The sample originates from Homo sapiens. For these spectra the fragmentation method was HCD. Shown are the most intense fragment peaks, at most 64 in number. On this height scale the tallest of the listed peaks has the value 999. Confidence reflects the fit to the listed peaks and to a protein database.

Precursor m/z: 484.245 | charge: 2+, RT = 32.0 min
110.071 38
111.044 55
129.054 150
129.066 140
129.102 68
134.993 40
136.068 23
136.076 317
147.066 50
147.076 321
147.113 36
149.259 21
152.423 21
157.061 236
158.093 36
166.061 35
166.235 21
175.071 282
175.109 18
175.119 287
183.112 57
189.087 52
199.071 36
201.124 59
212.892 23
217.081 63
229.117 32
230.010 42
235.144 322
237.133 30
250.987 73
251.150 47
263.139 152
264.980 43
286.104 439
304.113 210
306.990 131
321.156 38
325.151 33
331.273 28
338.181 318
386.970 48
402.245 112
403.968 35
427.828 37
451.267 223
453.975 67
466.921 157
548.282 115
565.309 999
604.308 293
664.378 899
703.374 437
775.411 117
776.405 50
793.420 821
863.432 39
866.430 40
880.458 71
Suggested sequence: SSQ(+0.98)VNLYR (confidence 99%)
Protein: Zinc finger protein with KRAB and SCAN domains 4 (ZKSCAN4, Q969J2)
Location: 239-246
Order taken from the database: none
Ions assigned: y_4 = 565.309; y_5 = 664.378; y_6 = 793.420; b_3-H2O = 286.104; a_2 = 147.076; y_2 = 338.181; Y immonium = 136.076; y_1 = 175.119; b_2 = 175.071; b_2-H2O = 157.061; y_3 = 451.267; b_3 = 304.113; y_4-NH3 = 548.282; y_7 = 880.458; internal-SQ(+0.98) = 217.081; internal-Q(+0.98)V-CO = 201.124; internal-SQ(+0.98)-CO = 189.087; y_7-NH3 = 863.432; y_2-NH3 = 321.156; internal-SQ(+0.98)-H2O = 199.071; y_1-NH3 = 158.093; internal-Q(+0.98)V = 229.117